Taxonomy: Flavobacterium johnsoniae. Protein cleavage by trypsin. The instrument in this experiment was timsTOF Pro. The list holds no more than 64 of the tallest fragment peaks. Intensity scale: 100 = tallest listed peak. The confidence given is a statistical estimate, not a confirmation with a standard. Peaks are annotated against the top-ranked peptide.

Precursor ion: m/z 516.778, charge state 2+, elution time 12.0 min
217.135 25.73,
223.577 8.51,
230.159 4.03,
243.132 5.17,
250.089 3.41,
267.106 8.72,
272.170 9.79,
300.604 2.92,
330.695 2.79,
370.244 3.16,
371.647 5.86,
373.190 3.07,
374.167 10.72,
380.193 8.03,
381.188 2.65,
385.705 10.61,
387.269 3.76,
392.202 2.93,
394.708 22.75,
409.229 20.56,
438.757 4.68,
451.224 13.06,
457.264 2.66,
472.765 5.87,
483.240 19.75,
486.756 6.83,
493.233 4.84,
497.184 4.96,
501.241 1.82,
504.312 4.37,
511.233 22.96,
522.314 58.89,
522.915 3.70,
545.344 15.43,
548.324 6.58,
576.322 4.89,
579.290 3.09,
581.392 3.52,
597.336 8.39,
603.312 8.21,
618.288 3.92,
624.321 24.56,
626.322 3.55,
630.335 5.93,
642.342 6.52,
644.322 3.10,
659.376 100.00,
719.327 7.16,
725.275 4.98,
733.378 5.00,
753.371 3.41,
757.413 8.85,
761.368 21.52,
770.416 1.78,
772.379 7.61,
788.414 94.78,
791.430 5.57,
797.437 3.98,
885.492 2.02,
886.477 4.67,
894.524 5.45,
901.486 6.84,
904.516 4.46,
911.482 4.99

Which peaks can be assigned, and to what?
272.170 = y2+ +PR, 409.229 = y3+ +H, 522.314 = y4+ +L, 659.376 = y5+ +H, 788.414 = y6+ +E, 394.708 = y6++, 901.486 = y7+ +I, 374.167 = b3+ +MIE, 511.233 = b4+ +H, 624.321 = b5+ +L, 761.368 = b6+ +H, 381.188 = b6++, 392.202 = y3-NH3+, 642.342 = y5-NH3+, 770.416 = y6-H2O+, 385.705 = y6-H2O++, 217.135 = a2+, 733.378 = a6+, 243.132 = internal-IE, 267.106 = internal-EH, 380.193 = internal-IEH

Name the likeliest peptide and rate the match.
{"MIEHLHPR": "very strong, 99%"}